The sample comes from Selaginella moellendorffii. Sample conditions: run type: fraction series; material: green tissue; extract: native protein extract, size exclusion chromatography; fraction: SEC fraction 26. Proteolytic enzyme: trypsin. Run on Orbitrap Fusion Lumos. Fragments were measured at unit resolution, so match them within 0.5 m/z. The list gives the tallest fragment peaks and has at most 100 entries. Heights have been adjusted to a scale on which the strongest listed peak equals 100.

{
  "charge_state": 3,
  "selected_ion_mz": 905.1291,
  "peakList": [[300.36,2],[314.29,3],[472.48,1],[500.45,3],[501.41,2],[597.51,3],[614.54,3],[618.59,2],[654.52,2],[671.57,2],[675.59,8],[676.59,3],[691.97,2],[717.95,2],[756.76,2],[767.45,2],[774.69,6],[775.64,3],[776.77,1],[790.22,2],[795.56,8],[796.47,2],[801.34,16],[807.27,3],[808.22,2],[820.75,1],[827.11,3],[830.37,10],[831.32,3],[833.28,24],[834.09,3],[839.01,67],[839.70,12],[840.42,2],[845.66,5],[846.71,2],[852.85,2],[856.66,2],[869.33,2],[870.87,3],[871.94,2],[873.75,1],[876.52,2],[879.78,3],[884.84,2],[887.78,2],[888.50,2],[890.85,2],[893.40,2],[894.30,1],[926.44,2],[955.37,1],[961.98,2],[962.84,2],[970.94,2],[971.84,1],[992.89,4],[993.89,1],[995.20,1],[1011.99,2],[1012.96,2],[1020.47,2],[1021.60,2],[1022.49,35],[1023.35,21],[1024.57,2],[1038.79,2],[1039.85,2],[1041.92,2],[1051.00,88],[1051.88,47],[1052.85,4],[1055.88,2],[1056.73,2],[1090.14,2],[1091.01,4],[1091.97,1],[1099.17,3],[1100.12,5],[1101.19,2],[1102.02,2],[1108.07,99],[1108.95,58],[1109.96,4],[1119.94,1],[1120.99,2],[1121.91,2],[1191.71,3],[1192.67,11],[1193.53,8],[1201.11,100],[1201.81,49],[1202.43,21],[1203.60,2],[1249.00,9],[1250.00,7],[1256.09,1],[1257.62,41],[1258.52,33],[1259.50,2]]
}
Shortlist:
  TVIWNGPMGVFEFDKFAVGTEAVAK, 99%
PTMs: none
Formula: C127H189N29O35S
Monoisotopic mass: 2712.3622 Da
Error: +1.2 ppm
Backbone bonds with an ion: 12 of 24
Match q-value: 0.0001
Measured neutral mass: 2712.365 Da
Fragment annotation: {"1051.00": "y20++", "1257.62": "y23++", "1022.49": "y19++", "830.37": "y15++", "1249.00": "b23++", "675.59": "y7", "774.69": "y8", "845.66": "y9", "992.89": "y10", "614.54": "b5", "676.59": "y7 isotope", "775.64": "y8 isotope", "597.51": "b5-NH3", "879.78": "y16++", "314.29": "b3", "691.97": "y13++", "1020.47": "b18++", "846.71": "y9 isotope", "654.52": "b6-NH3", "671.57": "b6", "993.89": "y10 isotope"}